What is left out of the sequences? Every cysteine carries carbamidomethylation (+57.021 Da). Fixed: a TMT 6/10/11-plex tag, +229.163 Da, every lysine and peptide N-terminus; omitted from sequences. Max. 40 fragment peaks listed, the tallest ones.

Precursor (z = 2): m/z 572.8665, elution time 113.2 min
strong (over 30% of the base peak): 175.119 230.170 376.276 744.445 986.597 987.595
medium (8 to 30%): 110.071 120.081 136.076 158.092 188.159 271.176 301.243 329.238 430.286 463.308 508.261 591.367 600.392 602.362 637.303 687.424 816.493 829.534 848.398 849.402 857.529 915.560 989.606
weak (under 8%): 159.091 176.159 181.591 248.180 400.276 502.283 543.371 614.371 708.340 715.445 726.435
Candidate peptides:
1. VTLGSGLLR - 99%
Modified residues: only the fixed ones
Calculated monoisotopic mass: 1143.7178 Da
Cleavages seen: 8 of 8
Neutral mass: 1143.718 Da
Fragment matches: {"158.092": "y1-NH3", "175.119": "y1", "230.170": "whole tag", "271.176": "y2-NH3", "301.243": "a1", "329.238": "b1", "430.286": "b2", "543.371": "b3", "600.392": "b4", "602.362": "y6", "687.424": "b5", "715.445": "y7", "726.435": "b6-H2O", "744.445": "b6", "816.493": "y8", "829.534": "a7", "857.529": "b7"}

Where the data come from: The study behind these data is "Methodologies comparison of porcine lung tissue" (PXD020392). The sample analysed here came from Sus scrofa domesticus. The sample: material: lung tissue; tmt mix: control and hydrogen sulfide inhalation lung samples; fraction: fraction 4. Enzyme used for proteolysis: trypsin. Recorded with HCD fragmentation (instrument: Orbitrap Fusion Lumos).